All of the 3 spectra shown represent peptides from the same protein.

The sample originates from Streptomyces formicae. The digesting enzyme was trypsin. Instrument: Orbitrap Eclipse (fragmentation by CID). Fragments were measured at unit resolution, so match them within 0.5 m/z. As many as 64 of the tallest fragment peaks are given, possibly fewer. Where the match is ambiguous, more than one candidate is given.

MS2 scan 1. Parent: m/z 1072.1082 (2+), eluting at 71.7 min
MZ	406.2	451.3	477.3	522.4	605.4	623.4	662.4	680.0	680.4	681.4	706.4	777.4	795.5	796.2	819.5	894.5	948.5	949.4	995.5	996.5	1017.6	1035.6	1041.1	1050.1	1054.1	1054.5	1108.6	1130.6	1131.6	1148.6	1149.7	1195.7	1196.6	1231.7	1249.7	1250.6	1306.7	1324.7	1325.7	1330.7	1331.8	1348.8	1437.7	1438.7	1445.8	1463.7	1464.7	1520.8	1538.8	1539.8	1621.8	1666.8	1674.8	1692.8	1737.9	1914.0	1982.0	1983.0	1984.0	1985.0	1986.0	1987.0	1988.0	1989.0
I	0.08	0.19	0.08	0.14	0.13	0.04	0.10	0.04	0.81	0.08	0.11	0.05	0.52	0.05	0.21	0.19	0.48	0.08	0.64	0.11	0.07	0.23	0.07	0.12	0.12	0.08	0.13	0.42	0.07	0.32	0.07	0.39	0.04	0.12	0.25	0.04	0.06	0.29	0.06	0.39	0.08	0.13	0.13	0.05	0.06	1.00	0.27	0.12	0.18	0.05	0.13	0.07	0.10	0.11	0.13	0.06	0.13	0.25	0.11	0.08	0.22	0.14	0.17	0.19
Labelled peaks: 451.3 -> y1 +K(tmtpro), 522.4 -> y2 +A, 623.4 -> y3 +T, 680.4 -> y4 +G, 795.5 -> y5 +D, 894.5 -> y6 +V, 995.5 -> y7 +T, 1108.6 -> y8 +I, 1195.7 -> y9 +S, 1324.7 -> y10 +E, 1437.7 -> y11 +L, 1538.8 -> y12 +T, 1666.8 -> y13 +Q, 1737.9 -> y14 +A, 406.2 -> b1 +(tmtpro)-T, 477.3 -> b2 +A, 605.4 -> b3 +Q, 706.4 -> b4 +T, 819.5 -> b5 +L, 948.5 -> b6 +E, 1035.6 -> b7 +S, 1148.6 -> b8 +I, 1249.7 -> b9 +T, 1348.8 -> b10 +V, 1463.7 -> b11 +D, 1520.8 -> b12 +G, 1621.8 -> b13 +T, 1692.8 -> b14 +A, 662.4 -> y4-H2O, 777.4 -> y5-H2O, 1306.7 -> y10-H2O, 1017.6 -> b7-H2O, 1130.6 -> b8-H2O, 1231.7 -> b9-H2O, 1330.7 -> b10-H2O, 1445.8 -> b11-H2O, 1674.8 -> b14-H2O, 681.4 -> y4 isotope, 949.4 -> b6 isotope, 996.5 -> y7 isotope, 1149.7 -> b8 isotope, 1196.6 -> y9 isotope, 1250.6 -> b9 isotope, 1325.7 -> y10 isotope, 1438.7 -> y11 isotope, 1464.7 -> b11 isotope, 1539.8 -> y12 isotope
Assignment: (tmtpro)-TAQTLESITVDGTAK(tmtpro)
Match confidence: secure

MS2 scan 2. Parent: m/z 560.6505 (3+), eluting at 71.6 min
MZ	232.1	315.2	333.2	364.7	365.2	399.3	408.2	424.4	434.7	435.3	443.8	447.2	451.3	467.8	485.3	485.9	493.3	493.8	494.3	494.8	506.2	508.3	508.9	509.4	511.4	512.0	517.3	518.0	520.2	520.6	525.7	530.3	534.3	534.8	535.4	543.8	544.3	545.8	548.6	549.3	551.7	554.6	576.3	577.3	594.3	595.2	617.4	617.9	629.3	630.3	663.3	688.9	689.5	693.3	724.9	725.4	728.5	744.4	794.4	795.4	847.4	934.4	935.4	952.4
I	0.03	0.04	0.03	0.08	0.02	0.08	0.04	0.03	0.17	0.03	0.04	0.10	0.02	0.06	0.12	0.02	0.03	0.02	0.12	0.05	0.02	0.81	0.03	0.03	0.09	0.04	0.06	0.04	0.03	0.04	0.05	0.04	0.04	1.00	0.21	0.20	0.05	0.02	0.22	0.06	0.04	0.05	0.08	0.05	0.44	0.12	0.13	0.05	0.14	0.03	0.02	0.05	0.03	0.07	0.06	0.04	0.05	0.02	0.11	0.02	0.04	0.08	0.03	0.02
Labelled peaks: 232.1 -> y2 +GR, 333.2 -> y3 +T, 447.2 -> y4 +N, 594.3 -> y5 +F, 693.3 -> y6 +V, 794.4 -> y7 +T, 952.4 -> y9 +SA, 530.3 -> b3 +(tmtpro)-GPA, 629.3 -> b4 +V, 728.5 -> b5 +V, 494.3 -> b8++ +SAT, 543.8 -> b9++ +V, 617.4 -> b10++ +F, 724.9 -> b12++ +NT, 934.4 -> y9-H2O, 434.7 -> b7-H2O++, 485.3 -> b8-H2O++, 534.8 -> b9-H2O++, 595.2 -> y5 isotope, 630.3 -> b4 isotope, 795.4 -> y7 isotope
Assignment: (tmtpro)-GPAVVSATVFNTGR
Match confidence: secure

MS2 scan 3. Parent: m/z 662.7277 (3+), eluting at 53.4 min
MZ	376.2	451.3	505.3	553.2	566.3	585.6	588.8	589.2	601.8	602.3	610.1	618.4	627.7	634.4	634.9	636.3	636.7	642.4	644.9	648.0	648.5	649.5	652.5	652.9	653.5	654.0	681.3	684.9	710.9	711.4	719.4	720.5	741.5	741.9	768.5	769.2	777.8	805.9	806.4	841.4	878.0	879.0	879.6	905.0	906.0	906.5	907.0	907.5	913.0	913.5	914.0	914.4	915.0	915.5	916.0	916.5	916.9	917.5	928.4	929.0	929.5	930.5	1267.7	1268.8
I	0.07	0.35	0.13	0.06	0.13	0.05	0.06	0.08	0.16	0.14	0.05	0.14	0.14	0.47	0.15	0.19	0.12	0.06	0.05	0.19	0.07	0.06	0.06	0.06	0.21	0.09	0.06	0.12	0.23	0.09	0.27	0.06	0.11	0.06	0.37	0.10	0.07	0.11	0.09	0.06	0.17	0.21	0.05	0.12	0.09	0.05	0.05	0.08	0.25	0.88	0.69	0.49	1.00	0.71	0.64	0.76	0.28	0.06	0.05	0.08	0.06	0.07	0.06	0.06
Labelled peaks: 451.3 -> y1 +K(tmtpro), 566.3 -> y2 +D, 681.3 -> y3 +D, 1267.7 -> y6 +PGK(tmtpro), 634.4 -> y6++, 684.9 -> y7++ +T, 741.5 -> y8++ +L, 805.9 -> y9++ +E, 376.2 -> b1 +(tmtpro)-A, 505.3 -> b2 +E, 618.4 -> b3 +L, 719.4 -> b4 +T, 653.5 -> b7++ +PGK(tmtpro), 710.9 -> b8++ +D, 768.5 -> b9++ +D, 720.5 -> b4 isotope, 1268.8 -> y6 isotope
Assignment: (tmtpro)-AELTPGK(tmtpro)DDK(tmtpro)
Match confidence: secure

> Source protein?
Putative lipoprotein (KY5_3735, A0A291QBB2).

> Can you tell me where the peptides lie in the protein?
GPAVVSATVFNTGR (65-78), TAQTLESITVDGTAK (79-93), AELTPGKDDK (95-104).

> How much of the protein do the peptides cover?
Of the 248 residues in the protein, the peptides cover 39, or 16%.